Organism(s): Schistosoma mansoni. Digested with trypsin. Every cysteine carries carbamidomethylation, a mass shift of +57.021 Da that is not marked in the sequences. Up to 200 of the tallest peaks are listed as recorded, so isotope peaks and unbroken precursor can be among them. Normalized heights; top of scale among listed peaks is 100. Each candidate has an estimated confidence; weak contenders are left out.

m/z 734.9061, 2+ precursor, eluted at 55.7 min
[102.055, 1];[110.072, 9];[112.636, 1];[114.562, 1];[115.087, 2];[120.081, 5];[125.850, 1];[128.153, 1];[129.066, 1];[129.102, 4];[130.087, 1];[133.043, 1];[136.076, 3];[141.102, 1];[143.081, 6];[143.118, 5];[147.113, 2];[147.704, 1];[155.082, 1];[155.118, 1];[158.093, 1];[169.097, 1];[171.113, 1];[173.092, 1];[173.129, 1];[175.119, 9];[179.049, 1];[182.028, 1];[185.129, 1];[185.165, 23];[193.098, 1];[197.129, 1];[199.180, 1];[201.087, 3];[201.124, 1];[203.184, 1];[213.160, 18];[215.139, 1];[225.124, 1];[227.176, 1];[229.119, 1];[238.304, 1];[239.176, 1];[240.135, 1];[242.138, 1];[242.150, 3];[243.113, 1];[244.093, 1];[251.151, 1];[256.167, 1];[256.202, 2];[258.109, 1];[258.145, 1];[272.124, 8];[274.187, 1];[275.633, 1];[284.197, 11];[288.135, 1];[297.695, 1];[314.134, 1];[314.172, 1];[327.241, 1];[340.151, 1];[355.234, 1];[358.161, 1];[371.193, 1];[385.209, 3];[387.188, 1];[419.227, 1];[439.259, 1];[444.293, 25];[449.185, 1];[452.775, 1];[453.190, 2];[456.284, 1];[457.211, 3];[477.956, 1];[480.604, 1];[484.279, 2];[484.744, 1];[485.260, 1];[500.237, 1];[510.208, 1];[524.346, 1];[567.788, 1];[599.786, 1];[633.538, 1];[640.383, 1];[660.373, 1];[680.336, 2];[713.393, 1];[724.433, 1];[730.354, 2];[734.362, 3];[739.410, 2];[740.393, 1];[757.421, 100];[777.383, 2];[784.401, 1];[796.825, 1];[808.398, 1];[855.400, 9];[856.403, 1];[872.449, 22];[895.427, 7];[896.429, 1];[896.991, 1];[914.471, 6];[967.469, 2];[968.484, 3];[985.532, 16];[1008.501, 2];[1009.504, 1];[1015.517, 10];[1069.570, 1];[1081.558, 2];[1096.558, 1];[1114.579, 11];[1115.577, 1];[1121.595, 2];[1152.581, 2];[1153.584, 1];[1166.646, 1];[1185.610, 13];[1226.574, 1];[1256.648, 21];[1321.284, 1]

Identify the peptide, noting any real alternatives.
LVAAELDPTDGLVR
Match confidence: confident, 99%

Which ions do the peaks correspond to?
- y1, 175.12
- y2, 274.19
- y4, 444.29
- y6, 660.37
- y7, 757.42
- y8, 872.45
- y9, 985.53
- y10, 1114.58
- y11, 1185.61
- y12, 1256.65
- b2, 213.16
- b3, 284.20
- b4, 355.23
- b5, 484.28
- y1-NH3, 158.09
- y7-H2O, 739.41
- y7-NH3, 740.39
- y10-H2O, 1096.56
- a2, 185.17
- a3, 256.20
- a4, 327.24
- a5, 456.28
- internal AA-CO, 115.09
- internal AA, 143.08
- internal VA-CO, 143.12
- internal VA, 171.11
- internal AE-CO, 173.09
- internal AE, 201.09
- internal LD-CO, 201.12
- internal LD, 229.12
- internal VAA, 242.15
- internal AAE, 272.12
- internal DPT, 314.13
- internal AEL, 314.17
- internal ELD-H2O, 340.15
- internal ELD, 358.16
- internal VAAE, 371.19
- internal AAEL, 385.21
- internal TDGL, 387.19
- Imm-E, 102.06
- y10 iso1, 1115.58

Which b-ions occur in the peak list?
b2, b3, b4 and b5.